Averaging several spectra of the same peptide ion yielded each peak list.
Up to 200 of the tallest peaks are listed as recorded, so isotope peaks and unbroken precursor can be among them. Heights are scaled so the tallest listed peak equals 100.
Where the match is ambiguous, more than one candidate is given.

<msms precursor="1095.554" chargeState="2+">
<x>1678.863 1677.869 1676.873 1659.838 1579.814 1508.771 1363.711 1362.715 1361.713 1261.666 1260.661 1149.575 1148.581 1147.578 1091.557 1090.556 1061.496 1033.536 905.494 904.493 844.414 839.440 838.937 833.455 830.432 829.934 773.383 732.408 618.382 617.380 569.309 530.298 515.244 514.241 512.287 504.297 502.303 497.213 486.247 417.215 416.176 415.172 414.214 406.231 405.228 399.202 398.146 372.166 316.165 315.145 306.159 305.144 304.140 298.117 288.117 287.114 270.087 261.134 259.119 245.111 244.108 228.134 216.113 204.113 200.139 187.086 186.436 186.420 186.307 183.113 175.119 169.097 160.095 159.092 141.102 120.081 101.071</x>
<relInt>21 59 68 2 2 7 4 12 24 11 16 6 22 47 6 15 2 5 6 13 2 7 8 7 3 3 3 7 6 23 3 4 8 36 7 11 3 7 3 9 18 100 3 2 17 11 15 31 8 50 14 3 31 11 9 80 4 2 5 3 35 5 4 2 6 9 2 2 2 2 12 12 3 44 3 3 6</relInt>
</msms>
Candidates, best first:
* (carb)-GWQVPAFTLGGEATDIVVMR [0.99]
Mods: carbamylation on the N-terminus
Monoisotopic mass: 2189.0939 Da
Intensity explained: 84%
Bond coverage: 18 of 19
Ions assigned: 101.071 -> Q immonium, 120.081 -> F immonium, 141.102 -> internal-PA-CO, 159.092 -> W immonium, 160.095 -> W immonium 13C, 169.097 -> internal-PA, 175.119 -> y1, 200.139 -> internal-QV-CO, 228.134 -> internal-QV, 259.119 -> a2, 287.114 -> b2, 288.117 -> internal-ATD, 306.159 -> y2, 315.145 -> internal-WQ, 316.165 -> internal-PAF, 398.146 -> b3-NH3, 405.228 -> y3, 406.231 -> y3 13C, 414.214 -> internal-WQV, 415.172 -> b3, 416.176 -> b3 13C, 417.215 -> internal-PAFT, 486.247 -> a4, 497.213 -> b4-NH3, 504.297 -> y4, 514.241 -> b4, 515.244 -> b4 13C, 530.298 -> internal-PAFTL, 617.380 -> y5, 618.382 -> y5 13C, 732.408 -> y6, 829.934 -> y16-H2O^2, 830.432 -> y16-H2O^2 13C, 833.455 -> y7, 838.937 -> y16^2, 839.440 -> y16^2 13C, 904.493 -> y8, 905.494 -> y8 13C, 1033.536 -> y9, 1090.556 -> y10, 1091.557 -> y10 13C, 1147.578 -> y11, 1148.581 -> y11 13C, 1149.575 -> y11 13C2, 1260.661 -> y12, 1261.666 -> y12 13C, 1361.713 -> y13, 1362.715 -> y13 13C, 1363.711 -> y13 13C2, 1508.771 -> y14, 1579.814 -> y15, 1659.838 -> y16-NH3, 1676.873 -> y16, 1677.869 -> y16 13C, 1678.863 -> y16 13C2

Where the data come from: Source organism: Escherichia coli. The data were collected using HCD fragmentation.